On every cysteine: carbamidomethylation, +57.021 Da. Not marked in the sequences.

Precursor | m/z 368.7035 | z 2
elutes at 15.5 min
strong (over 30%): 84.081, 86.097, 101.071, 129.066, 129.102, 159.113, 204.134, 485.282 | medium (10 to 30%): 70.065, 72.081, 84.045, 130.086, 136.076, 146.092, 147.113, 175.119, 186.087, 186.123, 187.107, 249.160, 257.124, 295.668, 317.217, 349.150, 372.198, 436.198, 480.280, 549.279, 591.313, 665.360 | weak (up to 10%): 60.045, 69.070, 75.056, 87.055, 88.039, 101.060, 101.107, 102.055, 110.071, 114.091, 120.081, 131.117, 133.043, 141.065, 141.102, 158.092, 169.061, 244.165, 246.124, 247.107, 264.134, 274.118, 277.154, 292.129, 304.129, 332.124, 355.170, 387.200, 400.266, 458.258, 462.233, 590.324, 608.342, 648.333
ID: AGQYIGK - 0.99
Modified residues: none; Elemental formula: C33H53N9O10; Calculated monoisotopic mass: 735.3915 Da; Precursor error: +1.2 ppm; Matched intensity: 63%; Cleavages seen: 6 of 6; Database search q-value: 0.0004; Precursor neutral mass: 735.392 Da
Marked peaks:
- immonium L/I, 86.097
- y_2, 204.134
- a_2, 101.071
- y_1-H2O, 129.102
- b_2, 129.066
- immonium K-NH3, 84.081
- y_4, 480.280
- immonium Q-NH3, 84.045
- int. GQ, 186.087
- y_3, 317.217
- y_1, 147.113
- y_6, 665.360
- int. GQY, 349.150
- y_2-NH3, 187.107
- y_5-NH3, 591.313
- y_2-H2O, 186.123
- y_1-NH3, 130.086
- int. YI-CO, 249.160
- immonium Y, 136.076
- b_3, 257.124
- y_6-NH3, 648.333
- int. QY-CO, 264.134
- int. QY, 292.129
- y_5, 608.342
- immonium K, 101.107
- int. GQYI, 462.233
- int. YI, 277.154
- int. GQ-CO, 158.092

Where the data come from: Biological source: Mytilus edulis. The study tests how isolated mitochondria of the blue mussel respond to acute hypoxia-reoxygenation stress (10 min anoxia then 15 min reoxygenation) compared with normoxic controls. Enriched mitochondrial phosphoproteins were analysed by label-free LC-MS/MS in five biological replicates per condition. Digestive gland mitochondria; Pro-Q Diamond phosphoprotein enrichment; short SDS-PAGE, in-gel reduction, alkylation, trypsin digestion, StageTip cleanup; nano-LC reversed phase ESI-MS/MS on Q Exactive Plus, label-free. The peptides result from digestion with trypsin.